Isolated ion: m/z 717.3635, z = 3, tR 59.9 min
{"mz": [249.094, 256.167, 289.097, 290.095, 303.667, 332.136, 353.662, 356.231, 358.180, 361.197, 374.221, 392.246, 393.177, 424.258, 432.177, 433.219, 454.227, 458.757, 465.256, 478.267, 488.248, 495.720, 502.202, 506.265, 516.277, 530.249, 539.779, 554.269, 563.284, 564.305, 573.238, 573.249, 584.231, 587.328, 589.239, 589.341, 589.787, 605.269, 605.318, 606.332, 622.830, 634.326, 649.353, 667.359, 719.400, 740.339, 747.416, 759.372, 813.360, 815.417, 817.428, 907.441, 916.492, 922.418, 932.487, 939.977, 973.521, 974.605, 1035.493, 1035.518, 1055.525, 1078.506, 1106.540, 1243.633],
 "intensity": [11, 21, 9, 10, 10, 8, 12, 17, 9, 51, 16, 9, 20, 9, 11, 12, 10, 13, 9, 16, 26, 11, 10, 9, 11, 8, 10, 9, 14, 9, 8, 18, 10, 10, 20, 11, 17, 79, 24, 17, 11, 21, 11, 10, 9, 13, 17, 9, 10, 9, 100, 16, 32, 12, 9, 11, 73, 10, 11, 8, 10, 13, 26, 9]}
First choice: ALASYVAAC(+57.02)QAAGVVIEDWR - secure, 99%
Modified residues: carbamidomethylation on C9; Elemental formula: C95H148N26O29S; Error: +2.8 ppm; Protein: IgGFc-binding protein (FCGBP, Q9Y6R7); Organism: Homo sapiens; Measured neutral mass: 2149.069 Da
Matched peaks: {"361.197": "y2", "605.269": "y4", "817.428": "y6", "916.492": "y7", "973.521": "y8", "1243.633": "y11", "256.167": "b3", "506.265": "b5", "605.318": "b6", "747.416": "b8", "907.441": "b9", "1035.493": "b10", "1106.540": "b11", "488.248": "b5-H2O", "587.328": "b6-H2O", "478.267": "a5", "289.097": "int(C(+57.02)Q)"}

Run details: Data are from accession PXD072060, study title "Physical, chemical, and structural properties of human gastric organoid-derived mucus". The study's record names Homo sapiens and Sus scrofa domesticus. The digesting enzyme was trypsin. For these measurements the instrument was Bruker Daltonics timsTOF series.